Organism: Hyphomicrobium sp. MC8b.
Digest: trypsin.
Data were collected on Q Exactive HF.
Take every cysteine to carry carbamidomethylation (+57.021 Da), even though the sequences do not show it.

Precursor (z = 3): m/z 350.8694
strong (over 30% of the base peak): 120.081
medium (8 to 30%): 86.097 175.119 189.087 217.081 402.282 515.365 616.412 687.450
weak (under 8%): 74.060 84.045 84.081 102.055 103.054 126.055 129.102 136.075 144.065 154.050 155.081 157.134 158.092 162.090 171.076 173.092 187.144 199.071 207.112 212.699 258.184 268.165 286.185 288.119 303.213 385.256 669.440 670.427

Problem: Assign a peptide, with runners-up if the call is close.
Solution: FSEATLVKR, very high, 99%

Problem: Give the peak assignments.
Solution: 74.060 is immonium T, 84.045 is immonium E-H2O, 84.081 is immonium K-NH3, 86.097 is immonium L/I, 102.055 is immonium E, 120.081 is immonium F, 155.081 is internal AT-H2O, 158.092 is y_1-NH3, 173.092 is internal AT, 175.119 is y_1, 189.087 is internal SE-CO, 199.071 is internal SE-H2O, 207.112 is a_2, 217.081 is internal SE, 258.184 is y_4(2+), 286.185 is y_2-NH3, 288.119 is internal SEA, 303.213 is y_2, 385.256 is y_3-NH3, 402.282 is y_3, 515.365 is y_4, 616.412 is y_5, 669.440 is y_6-H2O, 670.427 is y_6-NH3, 687.450 is y_6

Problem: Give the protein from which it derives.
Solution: DNA topoisomerase 1 (topA, A0A1I7N176, Hyphomicrobium facile), residues 484 to 492 (other genes whose proteins hold it: 1).

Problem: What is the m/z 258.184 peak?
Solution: It is y_4(2+) at m/z 258.184: the last 4 residues (LVKR), charge 2+.

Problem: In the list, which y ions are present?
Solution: y1, y2, y3, y4, y5 and y6.

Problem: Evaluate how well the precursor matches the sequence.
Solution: Theory gives m/z 350.8696; the error is then -0.5 ppm.